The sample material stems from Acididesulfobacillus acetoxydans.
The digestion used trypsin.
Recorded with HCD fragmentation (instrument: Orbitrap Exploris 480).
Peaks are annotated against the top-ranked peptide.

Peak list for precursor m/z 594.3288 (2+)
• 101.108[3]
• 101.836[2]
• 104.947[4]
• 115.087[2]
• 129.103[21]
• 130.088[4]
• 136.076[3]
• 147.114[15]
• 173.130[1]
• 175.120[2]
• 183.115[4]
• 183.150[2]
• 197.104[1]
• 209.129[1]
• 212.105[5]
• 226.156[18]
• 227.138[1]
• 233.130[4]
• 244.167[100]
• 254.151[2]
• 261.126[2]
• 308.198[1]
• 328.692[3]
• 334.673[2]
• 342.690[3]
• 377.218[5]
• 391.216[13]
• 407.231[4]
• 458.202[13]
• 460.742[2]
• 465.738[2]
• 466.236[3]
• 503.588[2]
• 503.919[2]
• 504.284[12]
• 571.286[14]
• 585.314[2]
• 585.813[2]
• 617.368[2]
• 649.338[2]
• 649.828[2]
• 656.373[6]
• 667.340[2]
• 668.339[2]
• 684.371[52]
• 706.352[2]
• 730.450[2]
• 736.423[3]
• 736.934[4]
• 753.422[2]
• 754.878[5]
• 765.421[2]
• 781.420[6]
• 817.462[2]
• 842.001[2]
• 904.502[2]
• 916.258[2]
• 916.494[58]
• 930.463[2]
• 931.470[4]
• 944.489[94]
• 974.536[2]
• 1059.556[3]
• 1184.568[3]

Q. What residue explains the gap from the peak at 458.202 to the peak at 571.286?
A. The peaks are 113.084 apart, matching leucine or isoleucine (L/I) with residue mass 113.084.

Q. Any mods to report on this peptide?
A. None.

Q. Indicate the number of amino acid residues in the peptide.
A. Peptide length = 10 residues.

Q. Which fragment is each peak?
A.
mz,ion
244.17,y2
944.49,b8
916.49,a8
684.37,b6
129.10,y1-H2O
226.16,y2-H2O
147.11,y1
571.29,b5
458.20,b4
391.22,b7++
504.28,y4
656.37,a6
781.42,b7
233.13,internal PY-CO
130.09,y1-NH3
407.23,y3
342.69,b6++
101.11,immonium K
136.08,immonium Y
585.81,parent-NH3++
730.45,y6
617.37,y5
261.13,internal PY
667.34,b6-NH3
197.10,b2-NH3
227.14,y2-NH3

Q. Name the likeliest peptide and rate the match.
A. GREDILPYPK
Reliability: near certain
Also possible: none close

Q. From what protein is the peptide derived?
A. NAD dependent epimerase/dehydratase family (DEACI_1122, A0A8S0W7B4), residues 166 to 175.

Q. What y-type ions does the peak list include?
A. y1, y2, y3, y4, y5 and y6.

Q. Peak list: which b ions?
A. b4, b5, b6, b7 and b8.

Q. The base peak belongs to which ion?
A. m/z 244.167 is identified as y2, representing the last 2 residues (PK), charge 1+.